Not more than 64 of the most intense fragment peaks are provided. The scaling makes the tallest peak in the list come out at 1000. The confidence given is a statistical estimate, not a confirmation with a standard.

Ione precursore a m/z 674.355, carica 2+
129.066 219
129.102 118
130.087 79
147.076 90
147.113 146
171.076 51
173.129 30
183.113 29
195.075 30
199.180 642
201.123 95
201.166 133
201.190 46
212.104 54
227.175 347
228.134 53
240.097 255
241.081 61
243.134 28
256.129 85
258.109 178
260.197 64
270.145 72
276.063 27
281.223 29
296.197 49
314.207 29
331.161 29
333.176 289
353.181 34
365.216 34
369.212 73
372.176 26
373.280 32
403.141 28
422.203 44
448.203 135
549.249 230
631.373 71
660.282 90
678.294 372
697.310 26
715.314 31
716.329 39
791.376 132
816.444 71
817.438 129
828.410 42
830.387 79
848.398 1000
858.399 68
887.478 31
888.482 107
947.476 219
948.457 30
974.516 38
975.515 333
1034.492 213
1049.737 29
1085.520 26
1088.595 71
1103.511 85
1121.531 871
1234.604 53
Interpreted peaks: y1 +K 147.113; y3 +GE 333.176; y4 +D 448.203; y5 +T 549.249; y6 +E 678.294; y7 +I 791.376; y8 +G 848.398; y10 +SV 1034.492; y11 +S 1121.531; y12 +L 1234.604; b2 +IL 227.175; b3 +S 314.207; y1-H2O 129.102; y1-NH3 130.087; y6-H2O 660.282; y8-H2O 830.387; y11-H2O 1103.511; b3-H2O 296.197; a2 199.180; internal-LS-CO 173.129; internal-LS-H2O 183.113; internal-LS 201.123; internal-IE 243.134; internal-SSVG 331.161
Match: ILSSVGIETDGEK
Conf.: 0.99
Intensity explained: 63% | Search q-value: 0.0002 | Protein match: Large ribosomal subunit protein P2 (725884, A0A7M7G7A1) | Protein positions: 26-38 | Order taken from the database: S4-V5, G11-E12
Looks chimeric with: EQISAGQEELIK, 2+, precursor 672.85. Ions: b2 258.109; y2 260.197; y3 373.280; y7 816.444; y8 887.478; y9 974.516

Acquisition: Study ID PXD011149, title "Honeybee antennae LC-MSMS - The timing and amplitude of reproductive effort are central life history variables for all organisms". The sample comes from Apis mellifera. Cleaved with trypsin. Instrument of acquisition: Q Exactive.